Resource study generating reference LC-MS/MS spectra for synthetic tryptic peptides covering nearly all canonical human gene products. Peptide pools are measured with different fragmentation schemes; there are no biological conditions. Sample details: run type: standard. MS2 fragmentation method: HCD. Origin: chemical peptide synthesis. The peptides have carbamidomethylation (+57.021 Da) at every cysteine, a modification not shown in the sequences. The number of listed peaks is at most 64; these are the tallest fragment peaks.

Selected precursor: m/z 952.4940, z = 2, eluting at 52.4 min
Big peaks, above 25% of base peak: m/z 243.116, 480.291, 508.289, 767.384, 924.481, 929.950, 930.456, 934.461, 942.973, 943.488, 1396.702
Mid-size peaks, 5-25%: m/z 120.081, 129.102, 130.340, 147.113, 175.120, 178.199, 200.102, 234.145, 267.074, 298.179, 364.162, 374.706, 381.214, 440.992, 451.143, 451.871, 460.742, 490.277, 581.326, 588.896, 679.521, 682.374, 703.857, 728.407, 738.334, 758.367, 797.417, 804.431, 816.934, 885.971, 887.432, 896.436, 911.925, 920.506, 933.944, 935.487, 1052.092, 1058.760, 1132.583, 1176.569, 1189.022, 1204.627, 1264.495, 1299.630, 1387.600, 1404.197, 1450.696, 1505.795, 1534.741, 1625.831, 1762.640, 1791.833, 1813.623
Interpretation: TLGVHPDDDLLFTVFSK
Match confidence: secure, 99%
Also possible: none
PTMs: none | Chemical formula: C88H134N20O27 | Calculated mass: 1902.9727 Da | Observed mass: 1902.973 Da | Residues the ladder does not order: T1-V4, D7-L11, T13-V14
Assigned peaks:
120.081: immonium F
129.102: y1-H2O
147.113: y1
234.145: y2
381.214: y3
480.291: a5
490.277: b5-H2O
508.289: b5
581.326: y5
703.857: b13-H2O++
728.407: y6
758.367: y13-H2O++
767.384: y13++
943.488: p-H2O++
1299.630: y11
1396.702: y12